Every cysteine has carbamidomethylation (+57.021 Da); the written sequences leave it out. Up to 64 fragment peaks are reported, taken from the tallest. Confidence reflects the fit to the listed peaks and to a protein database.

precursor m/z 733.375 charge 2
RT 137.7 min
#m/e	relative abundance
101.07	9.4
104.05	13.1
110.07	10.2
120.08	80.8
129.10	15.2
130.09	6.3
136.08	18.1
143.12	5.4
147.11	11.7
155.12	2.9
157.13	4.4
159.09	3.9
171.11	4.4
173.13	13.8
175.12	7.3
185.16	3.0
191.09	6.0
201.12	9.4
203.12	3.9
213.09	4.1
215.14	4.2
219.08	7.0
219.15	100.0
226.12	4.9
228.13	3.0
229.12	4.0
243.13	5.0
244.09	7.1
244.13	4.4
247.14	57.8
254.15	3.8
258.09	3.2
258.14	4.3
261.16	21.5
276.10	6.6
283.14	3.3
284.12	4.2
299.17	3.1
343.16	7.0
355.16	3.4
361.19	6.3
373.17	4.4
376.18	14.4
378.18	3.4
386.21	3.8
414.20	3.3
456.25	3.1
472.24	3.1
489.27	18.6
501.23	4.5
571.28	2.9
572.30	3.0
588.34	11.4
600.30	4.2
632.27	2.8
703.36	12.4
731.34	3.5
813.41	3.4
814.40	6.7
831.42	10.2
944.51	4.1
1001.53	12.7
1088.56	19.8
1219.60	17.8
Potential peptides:
  FVMSGIQDVLDNK [99%]
Modifications: none
Explained intensity: 80%
Bond coverage: 11 of 12
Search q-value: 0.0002
Measured neutral mass: 1464.735 Da
Peak identities: 101.07 is Imm-Q; 104.05 is Imm-M; 120.08 is Imm-F; 129.10 is y1-H2O; 130.09 is y1-NH3; 143.12 is int(GI-CO); 147.11 is y1; 171.11 is int(GI); 191.09 is int(MS-CO); 201.12 is int(LD-CO); 219.08 is int(MS); 219.15 is a2; 229.12 is int(LD); 244.09 is int(QD); 244.13 is y2-NH3; 247.14 is b2; 258.09 is int(MSG-H2O); 258.14 is int(SGI); 261.16 is y2; 276.10 is int(MSG); 299.17 is int(GIQ); 343.16 is int(QDV); 376.18 is y3; 378.18 is b3; 386.21 is int(SGIQ); 414.20 is int(GIQD); 456.25 is int(IQDV); 472.24 is y4-NH3; 489.27 is y4; 588.34 is y5; 703.36 is y6; 813.41 is y7-H2O; 814.40 is y7-NH3; 831.42 is y7; 944.51 is y8; 1001.53 is y9; 1088.56 is y10; 1219.60 is y11

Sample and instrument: Species listed for the study: Caenorhabditis elegans and Homo sapiens. Cleavage enzyme: trypsin. Which instrument and fragmentation? Q Exactive HF and HCD.